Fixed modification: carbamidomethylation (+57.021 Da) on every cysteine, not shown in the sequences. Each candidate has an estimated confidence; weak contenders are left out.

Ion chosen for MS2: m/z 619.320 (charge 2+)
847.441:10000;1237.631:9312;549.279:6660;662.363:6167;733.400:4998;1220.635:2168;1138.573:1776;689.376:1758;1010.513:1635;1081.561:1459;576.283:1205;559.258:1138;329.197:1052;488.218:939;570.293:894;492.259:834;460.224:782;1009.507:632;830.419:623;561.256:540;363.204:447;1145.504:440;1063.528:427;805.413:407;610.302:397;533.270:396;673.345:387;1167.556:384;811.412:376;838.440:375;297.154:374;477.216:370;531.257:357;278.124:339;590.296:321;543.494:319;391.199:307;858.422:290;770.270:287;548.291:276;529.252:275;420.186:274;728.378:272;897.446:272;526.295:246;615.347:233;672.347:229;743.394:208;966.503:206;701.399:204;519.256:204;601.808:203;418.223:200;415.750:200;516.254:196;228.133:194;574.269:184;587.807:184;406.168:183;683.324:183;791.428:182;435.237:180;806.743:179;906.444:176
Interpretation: VGAYNALGYGPR - almost certain, 99%
Formula: C56H84N16O16
Cleavages seen: 10 of 11
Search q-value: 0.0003
Observed mass: 1236.625 Da
Fragment matches: 228.133 b3 | 329.197 y3 | 363.204 a4 | 391.199 b4 | 488.218 b5-NH3 | 492.259 y4 | 549.279 y5 | 559.258 b6-NH3 | 576.283 b6 | 662.363 y6 | 672.347 b7-NH3 | 689.376 b7 | 728.378 b8-H2O | 733.400 y7 | 830.419 y8-NH3 | 847.441 y8 | 1010.513 y9 | 1063.528 b11 | 1081.561 y10 | 1138.573 y11 | 1237.631 p

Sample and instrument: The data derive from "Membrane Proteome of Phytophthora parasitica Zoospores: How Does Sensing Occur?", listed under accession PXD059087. Biological source: Phytophthora nicotianae. Experimental condition: material: zoospore cell body membrane fraction; time: zoospore stage; medium: V8 liquid medium, then 2% water agar for 7 days, zoospores released in water; extract: membrane-enriched (Mem-PER), SDS-PAGE gel band in-gel tryptic digest. Cleaved with trypsin. Mass spectrometer used: timsTOF Pro.